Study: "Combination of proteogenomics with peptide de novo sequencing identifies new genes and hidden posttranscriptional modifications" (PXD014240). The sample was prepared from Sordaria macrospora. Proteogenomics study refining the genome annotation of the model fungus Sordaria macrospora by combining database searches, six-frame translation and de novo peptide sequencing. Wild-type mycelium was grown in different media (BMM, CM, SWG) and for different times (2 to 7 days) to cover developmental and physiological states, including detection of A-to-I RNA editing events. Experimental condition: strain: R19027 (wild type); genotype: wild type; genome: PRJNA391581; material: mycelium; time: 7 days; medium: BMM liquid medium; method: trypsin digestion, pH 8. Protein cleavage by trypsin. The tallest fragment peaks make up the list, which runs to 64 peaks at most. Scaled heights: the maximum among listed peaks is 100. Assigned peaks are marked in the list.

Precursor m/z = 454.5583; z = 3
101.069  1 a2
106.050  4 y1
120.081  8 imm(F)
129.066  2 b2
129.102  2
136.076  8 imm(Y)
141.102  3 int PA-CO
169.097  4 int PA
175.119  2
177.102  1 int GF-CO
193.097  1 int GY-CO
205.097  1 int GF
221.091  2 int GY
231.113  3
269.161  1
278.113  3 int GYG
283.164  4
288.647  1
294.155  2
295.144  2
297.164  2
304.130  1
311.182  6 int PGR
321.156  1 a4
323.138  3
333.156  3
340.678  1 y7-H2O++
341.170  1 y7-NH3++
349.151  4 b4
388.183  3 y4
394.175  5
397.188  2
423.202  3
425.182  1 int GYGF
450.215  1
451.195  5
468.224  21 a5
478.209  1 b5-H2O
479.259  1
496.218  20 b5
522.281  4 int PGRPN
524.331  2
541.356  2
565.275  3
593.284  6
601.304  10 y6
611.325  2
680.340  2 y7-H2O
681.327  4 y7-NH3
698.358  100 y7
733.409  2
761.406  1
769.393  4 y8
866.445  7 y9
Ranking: {"AGYGFPAPGRPNAS": "99%"}
Modifications: none
Molecular formula: C61H88N18O18
Matched intensity: 79%
Backbone bonds with an ion: 8 of 13
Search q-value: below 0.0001
Organism: Sordaria macrospora
Neutral mass: 1360.653 Da
Order taken from the database: A1-G2, Y3-G4, G9-R10, P11-A13